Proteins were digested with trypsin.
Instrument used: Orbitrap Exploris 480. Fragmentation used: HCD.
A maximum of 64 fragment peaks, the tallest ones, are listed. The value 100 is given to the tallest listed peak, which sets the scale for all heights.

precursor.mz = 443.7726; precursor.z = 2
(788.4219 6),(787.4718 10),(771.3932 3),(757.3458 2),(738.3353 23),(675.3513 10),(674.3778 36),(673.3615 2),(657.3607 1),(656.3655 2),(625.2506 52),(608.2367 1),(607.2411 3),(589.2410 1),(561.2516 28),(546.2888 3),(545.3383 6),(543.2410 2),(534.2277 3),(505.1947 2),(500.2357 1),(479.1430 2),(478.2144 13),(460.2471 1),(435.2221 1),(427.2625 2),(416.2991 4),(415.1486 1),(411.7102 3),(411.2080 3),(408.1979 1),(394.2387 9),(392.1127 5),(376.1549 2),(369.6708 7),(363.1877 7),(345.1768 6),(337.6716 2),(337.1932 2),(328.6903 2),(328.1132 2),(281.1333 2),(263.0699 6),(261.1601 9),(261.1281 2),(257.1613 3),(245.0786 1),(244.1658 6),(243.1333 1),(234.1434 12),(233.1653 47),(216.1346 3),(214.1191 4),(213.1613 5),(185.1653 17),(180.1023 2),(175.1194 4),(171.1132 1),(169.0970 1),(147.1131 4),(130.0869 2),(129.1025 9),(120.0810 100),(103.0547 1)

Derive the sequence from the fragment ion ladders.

For the precursor at m/z 443.7726 in charge state 2+, the neutral mass is 885.531 Da.

The y ions, taken from the C-terminus, build up from water plus a proton (19.018):
y1 147.1131: +128.0953 = K
y3 416.2991: +269.1860 = maybe L/I + R; order not shown
y4 545.3383: +129.0392 = E
y5 674.3778: +129.0395 = E
y6 787.4718: +113.0940 = L/I
Last y -> MH+ (whole peptide): 99.07 = V

Combined: VLEE{269.1860}K. These steps give only the mass of each gap. L = Leu or Ile.

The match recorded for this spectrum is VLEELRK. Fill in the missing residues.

269.1860 = LR (calculated 269.185)
Total: 885.528 Da calculated, 885.531 Da from the precursor.

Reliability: confident
Identified fragments: 129.1025 = y1-H2O+; 130.0869 = y1-NH3+; 147.1131 = y1+; 185.1653 = a2+; 213.1613 = b2+; 328.6903 = y5-H2O++; 394.2387 = y6++; 416.2991 = y3+; 545.3383 = y4+; 656.3655 = y5-H2O+; 657.3607 = y5-NH3+; 674.3778 = y5+; 787.4718 = y6+
Likely also present: FLM[+15.9949]DESK (2+, m/z 443.21): 234.1434 = y2+; 261.1601 = b2+; 363.1877 = y3+; 408.1979 = b3+; 478.2144 = y4+; 625.2506 = y5+; 738.3353 = y6+